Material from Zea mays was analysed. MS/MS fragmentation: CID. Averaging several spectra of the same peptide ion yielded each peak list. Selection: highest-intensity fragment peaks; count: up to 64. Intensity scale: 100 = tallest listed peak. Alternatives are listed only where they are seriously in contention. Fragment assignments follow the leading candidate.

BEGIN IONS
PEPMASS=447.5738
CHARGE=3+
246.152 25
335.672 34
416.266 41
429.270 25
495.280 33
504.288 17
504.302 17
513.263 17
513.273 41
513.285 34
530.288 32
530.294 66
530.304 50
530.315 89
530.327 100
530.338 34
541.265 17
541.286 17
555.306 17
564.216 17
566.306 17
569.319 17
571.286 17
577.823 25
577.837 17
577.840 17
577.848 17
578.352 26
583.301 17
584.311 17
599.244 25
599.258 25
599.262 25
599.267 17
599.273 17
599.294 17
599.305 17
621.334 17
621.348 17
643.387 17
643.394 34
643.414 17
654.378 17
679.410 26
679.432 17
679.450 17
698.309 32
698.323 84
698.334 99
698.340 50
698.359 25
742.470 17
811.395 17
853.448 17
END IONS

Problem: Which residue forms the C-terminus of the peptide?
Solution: R (arginine).

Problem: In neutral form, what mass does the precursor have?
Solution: It is 1339.700 Da, since (m/z − 1.00728) × 3 gives that value.

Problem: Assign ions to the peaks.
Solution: 246.152 y_2, 416.266 y_4, 504.288 y_9++, 513.273 y_5-NH3, 530.304 y_5, 569.319 y_10-NH3++, 577.823 y_10++, 599.258 b_5, 643.387 y_6, 698.323 b_6, 742.470 y_7, 811.395 b_7

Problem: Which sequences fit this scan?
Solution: DAFHQVLNGLAR
Estimated probability: 99%
Other candidates: n/a